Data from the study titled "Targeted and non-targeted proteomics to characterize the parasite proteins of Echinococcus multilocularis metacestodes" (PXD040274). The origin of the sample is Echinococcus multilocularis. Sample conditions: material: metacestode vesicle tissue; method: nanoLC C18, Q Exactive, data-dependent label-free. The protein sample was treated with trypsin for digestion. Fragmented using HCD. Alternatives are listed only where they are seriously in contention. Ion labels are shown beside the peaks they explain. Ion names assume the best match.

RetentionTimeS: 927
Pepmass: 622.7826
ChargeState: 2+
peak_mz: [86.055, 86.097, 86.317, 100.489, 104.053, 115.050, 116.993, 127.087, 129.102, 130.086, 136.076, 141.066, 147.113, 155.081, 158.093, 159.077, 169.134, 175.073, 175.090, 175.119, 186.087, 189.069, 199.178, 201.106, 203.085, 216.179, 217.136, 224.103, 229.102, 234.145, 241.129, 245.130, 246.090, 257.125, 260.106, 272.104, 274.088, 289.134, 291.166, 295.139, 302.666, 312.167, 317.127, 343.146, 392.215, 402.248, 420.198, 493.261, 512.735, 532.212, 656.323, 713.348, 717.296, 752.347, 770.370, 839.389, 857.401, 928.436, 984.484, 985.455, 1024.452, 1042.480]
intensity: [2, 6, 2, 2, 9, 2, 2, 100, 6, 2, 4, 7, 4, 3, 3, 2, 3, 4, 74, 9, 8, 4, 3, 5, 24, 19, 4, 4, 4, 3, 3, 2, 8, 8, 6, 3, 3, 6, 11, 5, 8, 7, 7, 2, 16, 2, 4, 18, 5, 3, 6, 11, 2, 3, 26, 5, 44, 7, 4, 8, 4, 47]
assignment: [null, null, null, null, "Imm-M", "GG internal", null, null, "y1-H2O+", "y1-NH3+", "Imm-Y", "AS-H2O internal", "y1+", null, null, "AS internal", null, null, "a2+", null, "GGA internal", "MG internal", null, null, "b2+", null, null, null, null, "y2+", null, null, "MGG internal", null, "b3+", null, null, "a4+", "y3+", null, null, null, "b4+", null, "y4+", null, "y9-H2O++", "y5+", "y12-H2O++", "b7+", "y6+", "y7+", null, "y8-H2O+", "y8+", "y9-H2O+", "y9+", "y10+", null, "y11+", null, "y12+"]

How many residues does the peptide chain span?
A total of 14 residues.

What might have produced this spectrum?
AMGGASGGYTTGSK
Match probability: 99%

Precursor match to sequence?
The theoretical m/z is 622.7824, which gives an error of +0.3 ppm.

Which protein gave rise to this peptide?
2 amino 3 ketobutyrate coenzyme A ligase (EmuJ_000107200, A0A087VY86), residues 267 to 280.

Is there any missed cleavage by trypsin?
No missed cleavages.